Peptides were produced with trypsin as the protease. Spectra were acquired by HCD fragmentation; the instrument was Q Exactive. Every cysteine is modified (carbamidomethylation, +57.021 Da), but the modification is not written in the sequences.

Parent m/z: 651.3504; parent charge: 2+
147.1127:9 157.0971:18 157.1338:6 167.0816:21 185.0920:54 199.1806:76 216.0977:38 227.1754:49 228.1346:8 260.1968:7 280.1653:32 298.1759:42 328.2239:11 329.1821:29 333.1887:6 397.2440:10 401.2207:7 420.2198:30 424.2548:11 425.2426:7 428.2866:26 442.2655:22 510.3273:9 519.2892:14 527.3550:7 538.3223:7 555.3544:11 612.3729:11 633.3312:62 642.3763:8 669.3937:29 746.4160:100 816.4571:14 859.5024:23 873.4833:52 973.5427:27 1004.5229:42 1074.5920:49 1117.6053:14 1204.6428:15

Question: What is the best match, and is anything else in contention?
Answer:
1. PSIMGFGPSPAIK, high

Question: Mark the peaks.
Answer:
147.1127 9 y1
157.0971 18 a2
157.1338 6 ?
167.0816 21 b2-H2O
185.0920 54 b2
199.1806 76 ?
216.0977 38 ?
227.1754 49 ?
228.1346 8 ?
260.1968 7 y2
280.1653 32 b3-H2O
298.1759 42 b3
328.2239 11 ?
329.1821 29 ?
333.1887 6 ?
397.2440 10 ?
401.2207 7 ?
420.2198 30 ?
424.2548 11 ?
425.2426 7 ?
428.2866 26 y4
442.2655 22 ?
510.3273 9 ?
519.2892 14 ?
527.3550 7 ?
538.3223 7 ?
555.3544 11 ?
612.3729 11 y6
633.3312 62 ?
642.3763 8 ?
669.3937 29 y7
746.4160 100 ?
816.4571 14 y8
859.5024 23 ?
873.4833 52 y9
973.5427 27 ?
1004.5229 42 y10
1074.5920 49 ?
1117.6053 14 y11
1204.6428 15 y12